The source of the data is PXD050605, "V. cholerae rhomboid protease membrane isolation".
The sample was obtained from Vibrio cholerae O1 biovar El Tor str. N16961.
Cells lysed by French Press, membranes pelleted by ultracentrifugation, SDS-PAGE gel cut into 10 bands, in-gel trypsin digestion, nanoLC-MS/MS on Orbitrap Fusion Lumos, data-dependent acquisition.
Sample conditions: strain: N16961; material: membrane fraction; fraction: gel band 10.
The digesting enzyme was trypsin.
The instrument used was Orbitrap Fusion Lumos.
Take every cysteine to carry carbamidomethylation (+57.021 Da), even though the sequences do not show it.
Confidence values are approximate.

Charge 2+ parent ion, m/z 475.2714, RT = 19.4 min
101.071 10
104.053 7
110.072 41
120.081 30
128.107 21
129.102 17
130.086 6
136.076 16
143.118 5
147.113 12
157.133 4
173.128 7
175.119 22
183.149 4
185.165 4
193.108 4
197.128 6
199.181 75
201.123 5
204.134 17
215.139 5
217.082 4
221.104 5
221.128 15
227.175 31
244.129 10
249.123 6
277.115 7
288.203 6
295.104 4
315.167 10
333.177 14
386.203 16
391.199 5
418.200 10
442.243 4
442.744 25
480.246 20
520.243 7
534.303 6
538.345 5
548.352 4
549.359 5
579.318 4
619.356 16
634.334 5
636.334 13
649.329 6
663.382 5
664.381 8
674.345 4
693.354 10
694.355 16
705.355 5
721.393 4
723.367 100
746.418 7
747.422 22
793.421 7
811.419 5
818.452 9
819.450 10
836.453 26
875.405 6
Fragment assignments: 120.081: immonium F | 129.102: y1-H2O+ | 130.086: y1-NH3+ | 147.113: y1+ | 173.128: int(LS-CO) | 199.181: a2+ | 201.123: int(LS) | 204.134: y2+ | 227.175: b2+ | 244.129: int(SGV) | 315.167: y3-H2O+ | 333.177: y3+ | 391.199: int(SGVF) | 480.246: y4+ | 579.318: y5+ | 636.334: y6+ | 705.355: y7-H2O+ | 723.367: y7+ | 836.453: y8+
Best match: ILSGVFEGK (high, 99%)
Calculated mass: 948.5280 Da
Explained intensity: 49%
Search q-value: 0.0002
Protein match: Chorismate synthase (aroC, Q9KQ85)
Residues: 67-75
Organism: Vibrio cholerae
Measured neutral mass: 948.528 Da